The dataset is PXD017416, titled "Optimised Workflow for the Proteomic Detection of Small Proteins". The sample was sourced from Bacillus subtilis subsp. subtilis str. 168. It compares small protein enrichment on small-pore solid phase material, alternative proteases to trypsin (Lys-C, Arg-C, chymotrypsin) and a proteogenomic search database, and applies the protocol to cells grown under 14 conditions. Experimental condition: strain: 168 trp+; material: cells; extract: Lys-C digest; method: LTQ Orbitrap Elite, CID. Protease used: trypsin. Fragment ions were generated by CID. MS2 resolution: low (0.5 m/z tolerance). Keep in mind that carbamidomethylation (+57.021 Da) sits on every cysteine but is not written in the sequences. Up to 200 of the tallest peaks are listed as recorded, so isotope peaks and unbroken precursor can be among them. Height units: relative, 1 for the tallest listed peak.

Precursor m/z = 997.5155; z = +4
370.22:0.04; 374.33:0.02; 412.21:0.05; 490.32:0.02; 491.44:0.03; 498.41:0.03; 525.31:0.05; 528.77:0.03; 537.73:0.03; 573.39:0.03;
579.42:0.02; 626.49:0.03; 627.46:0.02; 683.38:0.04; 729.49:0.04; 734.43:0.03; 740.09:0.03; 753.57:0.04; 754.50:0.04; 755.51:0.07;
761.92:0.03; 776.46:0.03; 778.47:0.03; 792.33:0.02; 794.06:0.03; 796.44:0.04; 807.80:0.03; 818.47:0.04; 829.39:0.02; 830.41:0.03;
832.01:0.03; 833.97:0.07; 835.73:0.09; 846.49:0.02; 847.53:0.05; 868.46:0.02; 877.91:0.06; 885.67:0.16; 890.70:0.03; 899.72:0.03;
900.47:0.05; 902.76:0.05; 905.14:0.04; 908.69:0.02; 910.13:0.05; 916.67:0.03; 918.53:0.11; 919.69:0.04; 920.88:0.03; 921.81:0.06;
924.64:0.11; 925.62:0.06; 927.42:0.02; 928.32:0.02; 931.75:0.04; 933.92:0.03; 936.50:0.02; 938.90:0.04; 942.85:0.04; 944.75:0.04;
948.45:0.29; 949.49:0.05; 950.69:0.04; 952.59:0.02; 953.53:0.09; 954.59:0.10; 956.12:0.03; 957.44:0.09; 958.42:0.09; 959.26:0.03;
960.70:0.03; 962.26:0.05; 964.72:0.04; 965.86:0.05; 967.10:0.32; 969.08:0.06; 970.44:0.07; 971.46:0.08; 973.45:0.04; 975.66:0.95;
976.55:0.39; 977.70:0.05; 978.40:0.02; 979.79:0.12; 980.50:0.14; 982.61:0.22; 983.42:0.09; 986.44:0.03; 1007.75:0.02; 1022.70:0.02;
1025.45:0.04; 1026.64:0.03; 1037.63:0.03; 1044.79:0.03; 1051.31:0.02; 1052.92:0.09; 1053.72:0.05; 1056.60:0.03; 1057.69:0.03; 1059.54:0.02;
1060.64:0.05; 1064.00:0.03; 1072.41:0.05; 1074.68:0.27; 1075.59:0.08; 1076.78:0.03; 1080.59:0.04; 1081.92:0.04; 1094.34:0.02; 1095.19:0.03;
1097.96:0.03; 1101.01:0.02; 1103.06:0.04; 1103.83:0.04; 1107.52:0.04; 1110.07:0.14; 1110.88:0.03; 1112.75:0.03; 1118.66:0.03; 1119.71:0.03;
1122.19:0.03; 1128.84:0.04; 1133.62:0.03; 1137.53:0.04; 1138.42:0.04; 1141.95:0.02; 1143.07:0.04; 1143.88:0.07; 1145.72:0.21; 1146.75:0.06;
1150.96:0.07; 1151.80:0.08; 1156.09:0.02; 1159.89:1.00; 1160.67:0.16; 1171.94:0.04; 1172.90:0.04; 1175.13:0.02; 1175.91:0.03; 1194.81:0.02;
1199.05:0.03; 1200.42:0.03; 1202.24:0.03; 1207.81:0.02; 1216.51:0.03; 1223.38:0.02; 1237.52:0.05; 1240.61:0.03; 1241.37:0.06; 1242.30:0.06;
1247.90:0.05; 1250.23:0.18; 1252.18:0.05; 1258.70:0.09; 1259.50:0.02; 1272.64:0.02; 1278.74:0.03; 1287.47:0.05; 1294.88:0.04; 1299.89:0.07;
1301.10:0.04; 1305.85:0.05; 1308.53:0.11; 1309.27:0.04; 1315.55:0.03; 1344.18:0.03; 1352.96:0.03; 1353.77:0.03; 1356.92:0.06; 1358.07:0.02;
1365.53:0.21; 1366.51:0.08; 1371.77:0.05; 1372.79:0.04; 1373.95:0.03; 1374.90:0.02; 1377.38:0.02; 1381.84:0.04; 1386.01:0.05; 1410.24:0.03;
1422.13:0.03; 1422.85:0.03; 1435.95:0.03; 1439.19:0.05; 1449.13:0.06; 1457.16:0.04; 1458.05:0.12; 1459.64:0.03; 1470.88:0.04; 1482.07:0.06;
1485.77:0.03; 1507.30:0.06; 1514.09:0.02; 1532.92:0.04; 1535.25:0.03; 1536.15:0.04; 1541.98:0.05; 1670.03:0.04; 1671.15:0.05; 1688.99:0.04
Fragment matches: y4 = 498.41; y5 = 626.49; y6 = 755.51; y7 = 918.53; y8 = 975.66; y9 = 1074.68; y10 = 1145.72; y15 = 1670.03; y15(2+) = 835.73; y20(2+) = 1052.92; y21(2+) = 1110.07; b6 = 683.38; b7 = 796.44; b8 = 924.64; b10 = 1112.75; b15 = 1485.77; b18(2+) = 885.67; b24(2+) = 1159.89; b27(2+) = 1308.53; b28(2+) = 1365.53; b29(3+) = 948.45; y30-18(3+) or y30-17(3+) = 982.61; y11 or b26(2+) = 1258.70; y7 13C = 919.69; b8 13C = 925.62; y8 13C = 976.55; y9 13C = 1075.59; y10 13C = 1146.75
Proposed peptide: [Carbamyl]-IGRPSELQTSGGGSDANVIAGHGIPTVNLAVGYEQIHTK
Reliability: 0.60
Neutral mass: 3986.033 Da